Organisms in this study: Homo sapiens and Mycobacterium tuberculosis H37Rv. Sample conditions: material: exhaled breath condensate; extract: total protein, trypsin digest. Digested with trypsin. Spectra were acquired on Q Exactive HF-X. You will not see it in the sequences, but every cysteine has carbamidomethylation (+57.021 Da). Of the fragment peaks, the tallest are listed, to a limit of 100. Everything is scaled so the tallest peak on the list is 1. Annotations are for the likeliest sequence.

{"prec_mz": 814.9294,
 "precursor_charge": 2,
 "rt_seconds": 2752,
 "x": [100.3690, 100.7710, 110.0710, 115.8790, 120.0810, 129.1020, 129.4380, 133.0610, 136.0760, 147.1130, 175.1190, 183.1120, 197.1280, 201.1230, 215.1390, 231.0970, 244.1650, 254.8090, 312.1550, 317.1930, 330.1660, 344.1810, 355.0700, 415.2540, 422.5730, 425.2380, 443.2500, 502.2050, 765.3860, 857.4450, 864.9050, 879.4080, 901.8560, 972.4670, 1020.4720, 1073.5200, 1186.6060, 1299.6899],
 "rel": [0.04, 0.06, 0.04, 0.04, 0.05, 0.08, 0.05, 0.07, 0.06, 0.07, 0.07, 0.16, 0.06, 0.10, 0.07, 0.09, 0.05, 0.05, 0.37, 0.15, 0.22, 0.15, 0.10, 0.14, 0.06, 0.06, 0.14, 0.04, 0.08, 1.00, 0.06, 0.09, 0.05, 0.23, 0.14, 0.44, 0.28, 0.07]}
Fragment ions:
175.1190  y1
183.1120  b2-H2O
197.1280  internal LT-H2O
201.1230  b2
215.1390  internal LT
231.0970  internal TE
312.1550  b3-H2O
317.1930  y3
330.1660  b3
344.1810  internal TEI
415.2540  a4
425.2380  b4-H2O
443.2500  b4
765.3860  y14 2+
857.4450  y8
972.4670  y9
1073.5200  y10
1186.6060  y11
1299.6899  y12
Sequences that fit:
* VTEILTDPTNLDAAR (99%)
Formula: C69H117N19O26 | Calculated mass: 1627.8417 Da | Precursor mass error: +1.6 ppm | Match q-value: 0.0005 | From protein: Possible bifunctional enzyme long-chain acyl-CoA synthase and lipase (Rv1683, O33185) | Position in protein: 543-557 | Taxon: Mycobacterium tuberculosis